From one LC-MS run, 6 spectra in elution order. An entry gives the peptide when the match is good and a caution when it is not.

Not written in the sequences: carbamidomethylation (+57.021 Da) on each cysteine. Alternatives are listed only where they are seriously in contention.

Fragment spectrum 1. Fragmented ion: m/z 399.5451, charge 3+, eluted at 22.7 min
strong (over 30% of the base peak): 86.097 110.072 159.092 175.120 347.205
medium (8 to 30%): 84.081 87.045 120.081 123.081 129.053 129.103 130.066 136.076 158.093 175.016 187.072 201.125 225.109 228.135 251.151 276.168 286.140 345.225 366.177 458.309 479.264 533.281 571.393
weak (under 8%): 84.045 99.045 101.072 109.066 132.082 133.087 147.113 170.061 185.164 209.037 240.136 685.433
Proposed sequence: N[Deamidated]LHINAWATR - fairly high
Monoisotopic mass: 1195.6098 Da
From protein: Alginate export domain-containing protein (NITMOv2_4425, A0A0K2GIM6)
Residues: 385-394
Identified fragments: 86.097 is immonium L/I | 159.092 is immonium W | 347.205 is y3 | 175.120 is y1 | 110.072 is immonium H | 228.135 is IN internal | 366.177 is b3 | 276.168 is y2 | 201.125 is a2 | 158.093 is y1-NH3 | 251.151 is LH internal | 479.264 is b4 | 533.281 is y4 | 240.136 is b4^2

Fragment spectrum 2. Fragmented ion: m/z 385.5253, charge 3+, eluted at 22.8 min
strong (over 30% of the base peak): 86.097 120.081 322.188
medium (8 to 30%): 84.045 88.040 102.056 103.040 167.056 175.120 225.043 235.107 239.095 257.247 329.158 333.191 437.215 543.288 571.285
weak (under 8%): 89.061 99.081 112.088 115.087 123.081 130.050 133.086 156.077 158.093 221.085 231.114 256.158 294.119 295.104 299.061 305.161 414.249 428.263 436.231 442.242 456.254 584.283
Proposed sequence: DGRLEFN[Deamidated]FR - high
Monoisotopic mass: 1153.5516 Da
From protein: Putative Vitamin B12 transporter BtuB (NITMOv2_1830, A0A0K2GBC1)
Residues: 245-253
Identified fragments: 120.081 is immonium F | 322.188 is y2 | 86.097 is immonium L/I | 175.120 is y1 | 329.158 is b3 | 102.056 is immonium E | 84.045 is immonium E-H2O | 437.215 is y3 | 571.285 is b5 | 88.040 is a1 | 543.288 is a5 | 442.242 is b4 | 305.161 is y2-NH3 | 112.088 is immonium R-NH3 | 584.283 is y4 | 158.093 is y1-NH3 | 414.249 is a4 | 156.077 is b3-H2O^2

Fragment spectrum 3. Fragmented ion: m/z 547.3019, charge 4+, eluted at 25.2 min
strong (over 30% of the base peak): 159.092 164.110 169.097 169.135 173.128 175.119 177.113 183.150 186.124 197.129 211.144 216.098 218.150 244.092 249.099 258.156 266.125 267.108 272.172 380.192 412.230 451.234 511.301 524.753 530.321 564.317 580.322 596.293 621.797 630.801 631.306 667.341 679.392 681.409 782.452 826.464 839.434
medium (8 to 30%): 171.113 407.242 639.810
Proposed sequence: RFIAMYGHNTSLLGLVHQK picked at isotope +1 - fairly high
Monoisotopic mass: 2184.1626 Da
From protein: Uncharacterized protein (NITMOv2_3779, A0A0K2GGT6)
Residues: 137-155
Identified fragments: 681.409 is y6 | 412.230 is y3 | 596.293 is b10^2 | 631.306 is b11-H2O^2+i | 630.801 is b11-H2O^2 | 511.301 is y4 | 839.434 is b7 | 639.810 is b11^2

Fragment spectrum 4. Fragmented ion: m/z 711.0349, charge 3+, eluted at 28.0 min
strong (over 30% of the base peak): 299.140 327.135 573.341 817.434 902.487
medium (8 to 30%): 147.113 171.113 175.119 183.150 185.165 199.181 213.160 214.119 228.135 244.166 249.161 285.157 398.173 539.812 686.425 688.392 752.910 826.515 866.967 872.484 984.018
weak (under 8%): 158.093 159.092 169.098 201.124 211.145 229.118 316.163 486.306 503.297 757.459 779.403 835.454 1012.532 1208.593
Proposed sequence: YYAVEETEYRPLIAVTGR picked at isotope +1 - high
Monoisotopic mass: 2129.0793 Da
From protein: Uncharacterized protein (NITMOv2_1019, A0A0K2G909)
Residues: 150-167
Identified fragments: 299.140 is a2 | 902.487 is y16^2 | 327.135 is b2 | 573.341 is y10^2 | 817.434 is y14^2 | 866.967 is y15^2 | 826.515 is y8 | 175.119 is y1 | 398.173 is b3 | 752.910 is y13^2 | 688.392 is y12^2 | 171.113 is AV internal | 984.018 is y17^2 | 183.150 is PL-CO internal | 201.124 is VT internal | 211.145 is PL internal | 158.093 is y1-NH3 | 316.163 is y3-NH3 | 229.118 is VE internal | 503.297 is y5

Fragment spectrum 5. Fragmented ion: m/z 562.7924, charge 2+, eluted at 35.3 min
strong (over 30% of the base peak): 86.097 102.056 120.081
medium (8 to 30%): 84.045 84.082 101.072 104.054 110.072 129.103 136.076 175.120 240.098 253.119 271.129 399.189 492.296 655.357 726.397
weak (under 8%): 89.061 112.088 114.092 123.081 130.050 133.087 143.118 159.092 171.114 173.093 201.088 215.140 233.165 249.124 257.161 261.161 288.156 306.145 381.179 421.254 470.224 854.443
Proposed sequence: [Formyl]-LEQAYAFVR - fairly high
Monoisotopic mass: 1123.5662 Da
From protein: Small ribosomal subunit protein uS2 (rpsB, A0A0K2GB56)
Residues: 50-58
Identified fragments: 86.097 is immonium L/I | 102.056 is immonium E | 120.081 is immonium F | 175.120 is y1 | 136.076 is immonium Y | 655.357 is y5 | 271.129 is b2 | 84.045 is immonium E-H2O | 726.397 is y6 | 492.296 is y4 | 101.072 is immonium Q | 399.189 is b3 | 253.119 is b2-H2O | 854.443 is y7 | 381.179 is b3-H2O | 112.088 is immonium R-NH3 | 421.254 is y3 | 114.092 is a1 | 257.161 is y2-NH3 | 470.224 is b4 | 306.145 is AYA internal

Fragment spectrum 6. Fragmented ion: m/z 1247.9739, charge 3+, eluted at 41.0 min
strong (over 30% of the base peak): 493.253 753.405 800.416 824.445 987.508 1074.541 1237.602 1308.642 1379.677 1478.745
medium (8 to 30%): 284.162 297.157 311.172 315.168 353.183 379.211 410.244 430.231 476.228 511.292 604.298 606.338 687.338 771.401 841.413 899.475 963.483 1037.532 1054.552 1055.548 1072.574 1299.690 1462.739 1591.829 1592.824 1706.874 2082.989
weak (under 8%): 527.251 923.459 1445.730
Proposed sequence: VNTLTNQSTIGGLYPVSSTTNLVAAYSYAFINFGR picked at isotope +2 - low / VNTLTNQSTIGGLYPVSSTTN[Deamidated]LVAAYSYAFINFGR picked at isotope +1 - low
From protein: Porin (NITMOv2_3414, A0A0K2GFS7)
Residues: 233-267
Identified fragments (top candidate): 1379.677 is y12 | 1237.602 is y10 | 1308.642 is y11 | 1074.541 is y9 | 1478.745 is y13 | 753.405 is y6 | 493.253 is y4 | 824.445 is y7 | 987.508 is y8 | 606.338 is y5 | 284.162 is PVS internal | 771.401 is b7 | 315.168 is b3 | 297.157 is b3-H2O | 1055.548 is b10-NH3 | 379.211 is y3 | 410.244 is b4-H2O | 1072.574 is b10 | 1592.824 is y14+i | 841.413 is b8-NH3 | 1054.552 is b10-H2O | 430.231 is NTLT internal | 1591.829 is y14 | 511.292 is b5-H2O | 476.228 is y4-NH3 | 1299.690 is b13 | 1445.730 is b14-NH3

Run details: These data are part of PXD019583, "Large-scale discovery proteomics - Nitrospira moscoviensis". The material is from Nitrospira moscoviensis. The sample: strain: M-1; genome: NZ_CP011801.1; material: cells; medium: NOB mineral salts medium with nitrite; setting: membrane bioreactor, steady state; extract: membrane protein fraction (DDM solubilised). Enzymatic digestion was performed using trypsin. Note that the instrument was Q Exactive.